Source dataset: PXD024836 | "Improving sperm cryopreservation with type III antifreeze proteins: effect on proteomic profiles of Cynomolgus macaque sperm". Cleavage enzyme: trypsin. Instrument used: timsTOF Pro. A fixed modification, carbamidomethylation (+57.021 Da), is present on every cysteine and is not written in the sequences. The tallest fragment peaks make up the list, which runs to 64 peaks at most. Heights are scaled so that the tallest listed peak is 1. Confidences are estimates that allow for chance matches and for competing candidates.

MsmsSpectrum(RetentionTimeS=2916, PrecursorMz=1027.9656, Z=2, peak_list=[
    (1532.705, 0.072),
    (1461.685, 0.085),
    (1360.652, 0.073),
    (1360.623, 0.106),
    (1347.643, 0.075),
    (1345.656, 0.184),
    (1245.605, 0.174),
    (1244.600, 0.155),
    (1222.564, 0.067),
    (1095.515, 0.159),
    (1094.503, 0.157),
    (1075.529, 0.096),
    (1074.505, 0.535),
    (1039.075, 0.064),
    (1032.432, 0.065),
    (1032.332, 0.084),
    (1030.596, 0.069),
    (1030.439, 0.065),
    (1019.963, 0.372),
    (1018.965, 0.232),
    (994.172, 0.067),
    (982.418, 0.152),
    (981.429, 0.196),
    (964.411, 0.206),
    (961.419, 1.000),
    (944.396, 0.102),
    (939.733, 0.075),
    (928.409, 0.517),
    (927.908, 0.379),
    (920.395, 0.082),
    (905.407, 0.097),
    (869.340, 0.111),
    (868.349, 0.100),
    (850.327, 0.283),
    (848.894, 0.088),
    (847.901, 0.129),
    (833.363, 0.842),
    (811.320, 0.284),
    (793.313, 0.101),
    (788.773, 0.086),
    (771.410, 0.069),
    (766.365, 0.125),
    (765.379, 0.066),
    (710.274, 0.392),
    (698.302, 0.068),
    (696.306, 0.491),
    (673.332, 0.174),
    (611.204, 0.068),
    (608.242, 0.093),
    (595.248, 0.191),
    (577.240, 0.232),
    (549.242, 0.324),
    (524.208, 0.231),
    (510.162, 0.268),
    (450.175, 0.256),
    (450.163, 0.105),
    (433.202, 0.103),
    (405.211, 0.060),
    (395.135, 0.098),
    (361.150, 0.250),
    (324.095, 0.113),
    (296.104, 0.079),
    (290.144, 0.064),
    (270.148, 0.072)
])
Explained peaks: 290.144 y2 | 296.104 internal CY-CO | 324.095 internal CY | 361.150 b3 | 395.135 internal CYA | 450.175 y3 | 510.162 internal CYAD | 524.208 b4 | 549.242 y4 | 577.240 b5-H2O | 595.248 b5 | 673.332 y12(2+) | 696.306 y5 | 710.274 b6 | 766.365 y14(2+) | 793.313 b7-H2O | 811.320 b7 | 833.363 y6 | 847.901 y15(2+) | 850.327 b8-H2O | 868.349 b8 | 927.908 y16(2+) | 928.409 y16(2+) M+1 | 944.396 y8-NH3 | 961.419 y8 | 981.429 b9 | 1018.965 precursor-H2O(2+) | 1074.505 y9 | 1094.503 b10 | 1095.515 b10 M+1 | 1222.564 b12 | 1244.600 y11 | 1245.605 y11 M+1 | 1345.656 y12
Proposed sequence: SICYADTGLLGAHFVCDR, probability 0.99
Matched intensity: 75%
Bonds covered: 14 of 17
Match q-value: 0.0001
Precursor neutral mass: 2053.917 Da
Stretches of unproven order: S1-I2, G11-A12, D17-R18